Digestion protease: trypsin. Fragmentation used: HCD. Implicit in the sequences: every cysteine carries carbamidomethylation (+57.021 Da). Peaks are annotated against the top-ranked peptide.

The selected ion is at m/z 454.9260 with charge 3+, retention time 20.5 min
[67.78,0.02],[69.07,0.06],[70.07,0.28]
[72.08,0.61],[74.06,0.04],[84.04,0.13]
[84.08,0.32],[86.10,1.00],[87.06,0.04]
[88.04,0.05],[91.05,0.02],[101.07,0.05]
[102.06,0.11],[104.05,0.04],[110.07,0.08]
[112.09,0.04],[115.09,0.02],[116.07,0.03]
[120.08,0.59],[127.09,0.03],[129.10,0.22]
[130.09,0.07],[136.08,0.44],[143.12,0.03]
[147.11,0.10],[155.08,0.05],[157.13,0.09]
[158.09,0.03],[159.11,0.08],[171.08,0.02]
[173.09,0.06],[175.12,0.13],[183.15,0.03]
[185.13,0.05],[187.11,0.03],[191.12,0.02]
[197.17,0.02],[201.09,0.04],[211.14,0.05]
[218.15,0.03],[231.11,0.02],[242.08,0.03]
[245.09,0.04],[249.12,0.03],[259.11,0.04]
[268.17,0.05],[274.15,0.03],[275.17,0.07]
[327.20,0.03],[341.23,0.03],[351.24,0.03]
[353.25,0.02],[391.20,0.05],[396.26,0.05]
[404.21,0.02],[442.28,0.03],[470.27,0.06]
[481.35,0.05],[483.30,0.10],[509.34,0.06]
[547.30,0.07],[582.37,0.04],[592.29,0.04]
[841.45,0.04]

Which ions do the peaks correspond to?
- y1 +K, 147.11
- y1(2+), 74.06
- y2 +A, 218.15
- y3 +G, 275.17
- y4 +E, 404.21
- y6 +ST, 592.29
- b4, 396.26
- b5 +I, 509.34
- y1-18, 129.10
- y1-17, 130.09
- a5, 481.35
- int(GP-28), 127.09
- int(GP), 155.08
- int(PL-28), 183.15
- int(PL), 211.14
- int(GPL), 268.17
- P immonium, 70.07
- V immonium, 72.08
- E-18 immonium, 84.04
- K-17 immonium, 84.08
- L/I immonium, 86.10
- E immonium, 102.06
- Y immonium, 136.08

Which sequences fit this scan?
KGPLIVYSTEGAK
Assignment confidence: 99%